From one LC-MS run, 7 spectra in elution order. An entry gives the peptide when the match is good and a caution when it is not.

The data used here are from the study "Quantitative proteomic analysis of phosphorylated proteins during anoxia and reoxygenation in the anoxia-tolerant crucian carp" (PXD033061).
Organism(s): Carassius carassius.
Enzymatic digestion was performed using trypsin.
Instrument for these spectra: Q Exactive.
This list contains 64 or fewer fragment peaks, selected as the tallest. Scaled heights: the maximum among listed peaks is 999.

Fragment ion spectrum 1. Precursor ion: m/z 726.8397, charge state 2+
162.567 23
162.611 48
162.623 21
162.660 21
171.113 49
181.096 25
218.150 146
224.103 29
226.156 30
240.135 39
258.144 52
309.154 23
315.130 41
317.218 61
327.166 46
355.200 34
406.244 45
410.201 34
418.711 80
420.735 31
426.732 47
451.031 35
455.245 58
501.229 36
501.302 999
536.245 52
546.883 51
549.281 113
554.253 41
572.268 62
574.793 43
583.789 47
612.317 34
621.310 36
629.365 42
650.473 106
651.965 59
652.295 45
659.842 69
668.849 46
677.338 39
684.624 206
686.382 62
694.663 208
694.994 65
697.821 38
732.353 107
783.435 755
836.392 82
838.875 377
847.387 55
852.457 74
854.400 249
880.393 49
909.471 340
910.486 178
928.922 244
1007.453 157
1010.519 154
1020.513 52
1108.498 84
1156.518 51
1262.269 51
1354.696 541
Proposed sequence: LGSSTGS[Phospho]PGQPSVAK, very high, 99%
PTMs: phosphorylation on S7; Intensity explained: 51%; Protein: RNA-binding protein 25-like isoform X1 (LOC113120566, A0A6P6RLQ7); Residues: 648-662
What each peak is:
m/z 501.302: y5
m/z 783.435: y8
m/z 909.471: y10-H3PO4
m/z 854.400: b10-H3PO4
m/z 1007.453: y10
m/z 1010.519: y11-H3PO4
m/z 218.150: y2
m/z 549.281: y12-H3PO4 2+
m/z 1108.498: y11
m/z 852.457: y9-H3PO4
m/z 686.382: y7
m/z 572.268: b7-H3PO4
m/z 317.218: y3
m/z 455.245: y10-H3PO4 2+
m/z 258.144: b3
m/z 171.113: b2
m/z 426.732: y9-H3PO4 2+
m/z 327.166: b4-H2O
m/z 629.365: y6
m/z 240.135: b3-H2O
m/z 621.310: y14-H3PO4 2+
m/z 355.200: internal PSVA

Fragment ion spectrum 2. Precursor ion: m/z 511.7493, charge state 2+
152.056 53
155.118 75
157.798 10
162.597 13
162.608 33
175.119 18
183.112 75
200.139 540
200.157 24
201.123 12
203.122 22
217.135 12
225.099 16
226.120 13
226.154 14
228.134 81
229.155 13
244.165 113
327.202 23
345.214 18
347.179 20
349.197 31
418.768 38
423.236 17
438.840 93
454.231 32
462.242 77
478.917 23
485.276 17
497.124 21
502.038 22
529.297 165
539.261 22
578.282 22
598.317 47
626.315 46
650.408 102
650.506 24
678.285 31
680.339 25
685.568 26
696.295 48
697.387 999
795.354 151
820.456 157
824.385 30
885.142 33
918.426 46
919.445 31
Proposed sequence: NIVS[Phospho]PSTPK, very high, 99%
PTMs: phosphorylation on S4; Intensity explained: 59%; Protein: Myelin basic protein (LOC113060025, A0A6P6LM74); Residues: 72-80
What each peak is:
m/z 697.387: y7-H3PO4
m/z 200.139: a2
m/z 529.297: y5
m/z 244.165: y2
m/z 228.134: b2
m/z 696.295: y6
m/z 598.317: y6-H3PO4
m/z 349.197: y7-H3PO4 2+
m/z 678.285: b6
m/z 327.202: b3
m/z 345.214: y3
m/z 226.154: y2-H2O

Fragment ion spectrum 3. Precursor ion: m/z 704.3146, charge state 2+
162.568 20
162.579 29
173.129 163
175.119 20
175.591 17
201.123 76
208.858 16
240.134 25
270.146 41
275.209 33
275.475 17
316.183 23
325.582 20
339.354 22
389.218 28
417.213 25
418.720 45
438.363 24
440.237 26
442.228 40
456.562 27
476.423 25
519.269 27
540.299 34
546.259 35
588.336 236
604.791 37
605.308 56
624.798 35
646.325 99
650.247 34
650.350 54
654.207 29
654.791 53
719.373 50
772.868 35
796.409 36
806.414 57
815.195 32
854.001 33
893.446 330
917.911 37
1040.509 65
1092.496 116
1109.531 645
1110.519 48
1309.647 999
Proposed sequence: TVS[Phospho]FSSMPSEKK, high, 95%
PTMs: phosphorylation on S3; Intensity explained: 44%
What each peak is:
m/z 1109.531: y10-H3PO4
m/z 893.446: y8
m/z 588.336: y5
m/z 173.129: a2
m/z 201.123: b2
m/z 1040.509: y9
m/z 806.414: y7
m/z 719.373: y6
m/z 270.146: b3-H3PO4
m/z 442.228: internal PSEK
m/z 275.209: y2
m/z 417.213: b4-H3PO4

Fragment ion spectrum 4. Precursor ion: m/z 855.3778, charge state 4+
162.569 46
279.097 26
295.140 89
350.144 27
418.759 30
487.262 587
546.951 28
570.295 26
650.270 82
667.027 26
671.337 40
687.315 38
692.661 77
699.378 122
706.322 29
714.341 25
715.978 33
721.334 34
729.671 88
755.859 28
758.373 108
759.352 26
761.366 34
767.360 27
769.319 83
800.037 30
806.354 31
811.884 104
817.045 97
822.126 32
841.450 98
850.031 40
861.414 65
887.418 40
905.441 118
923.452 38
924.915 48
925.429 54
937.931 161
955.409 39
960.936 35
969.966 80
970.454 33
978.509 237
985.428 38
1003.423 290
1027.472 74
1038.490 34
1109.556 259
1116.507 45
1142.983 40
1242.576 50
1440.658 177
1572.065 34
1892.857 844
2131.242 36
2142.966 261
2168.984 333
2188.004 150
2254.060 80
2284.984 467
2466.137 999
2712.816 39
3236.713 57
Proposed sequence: RVTINDAAHMPHDYSTT[Phospho]PGGTLFSTT[Phospho]PGGTR, low, 40%; or RVTINDAAHMPHDYS[Phospho]TTPGGTLFSTT[Phospho]PGGTR, very low, 20%; or RVTINDAAHMPHDYST[Phospho]TPGGTLFSTT[Phospho]PGGTR, very low, 15%; or RVTINDAAHMPHDYSTTPGGT[Phospho]LFSTT[Phospho]PGGTR, very low, 5%; or another sequence or form, very low, 20%
What each peak is (top candidate):
m/z 1892.857: b17-H3PO4
m/z 487.262: y5
m/z 2284.984: b21-H2O
m/z 1003.423: y9
m/z 1109.556: b10
m/z 978.509: b9
m/z 699.378: b6
m/z 905.441: y9-H3PO4
m/z 758.373: y8-H3PO4
m/z 841.450: b8
m/z 769.319: y7
m/z 650.270: y6-H2O
m/z 1116.507: y10
m/z 1142.983: b21-H2O 2+
m/z 721.334: b13-NH3 2+
m/z 706.322: y14-NH3 2+
m/z 350.144: internal PHD
m/z 570.295: y6-H3PO4
m/z 279.097: internal DY

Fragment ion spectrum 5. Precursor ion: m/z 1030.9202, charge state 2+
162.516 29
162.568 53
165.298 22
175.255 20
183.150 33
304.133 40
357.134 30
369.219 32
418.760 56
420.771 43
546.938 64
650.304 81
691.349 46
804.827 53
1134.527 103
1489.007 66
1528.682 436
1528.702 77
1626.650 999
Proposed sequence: AMTMPPMS[Phospho]PSSGDAGGVTMR, low, 60%; or another sequence or form, low, 40%
What each peak is:
m/z 1626.650: y16
m/z 1528.682: y16-H3PO4
m/z 1134.527: y12
m/z 804.827: y16-H2O 2+
m/z 691.349: y7
m/z 304.133: b3

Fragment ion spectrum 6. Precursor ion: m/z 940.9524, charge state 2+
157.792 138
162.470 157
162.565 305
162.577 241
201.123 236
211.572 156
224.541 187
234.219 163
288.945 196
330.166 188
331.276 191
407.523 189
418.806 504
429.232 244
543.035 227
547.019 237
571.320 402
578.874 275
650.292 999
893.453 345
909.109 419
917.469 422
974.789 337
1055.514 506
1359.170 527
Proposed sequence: SLEVLSVTEQGS[Phospho]PTTPR, high, 85%; or another sequence or form, very low, 15%
PTMs: phosphorylation on S12; Intensity explained: 20%; Protein: Serine/threonine-protein kinase BRSK1-like isoform X1 (LOC113111982, A0A6P6QHN4); Residues: 380-396
What each peak is:
m/z 1055.514: y10-H3PO4
m/z 571.320: y5
m/z 429.232: b4
m/z 201.123: b2
m/z 330.166: b3

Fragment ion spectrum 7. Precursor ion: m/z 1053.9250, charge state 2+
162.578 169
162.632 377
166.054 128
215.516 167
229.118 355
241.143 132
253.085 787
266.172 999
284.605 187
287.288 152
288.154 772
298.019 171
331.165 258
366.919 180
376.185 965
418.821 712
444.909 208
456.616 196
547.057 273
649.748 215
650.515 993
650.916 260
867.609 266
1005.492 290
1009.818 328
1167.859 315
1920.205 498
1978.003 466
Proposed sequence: DLFLPLSLEDDDS[Phospho]QGESM[Oxidation], low, 40%; or DLFLPLS[Phospho]LEDDDSQGESM[Oxidation], very low, 20%; or another sequence or form, low, 40%
What each peak is (top candidate):
m/z 376.185: b3
m/z 253.085: y2
m/z 229.118: b2
m/z 166.054: y1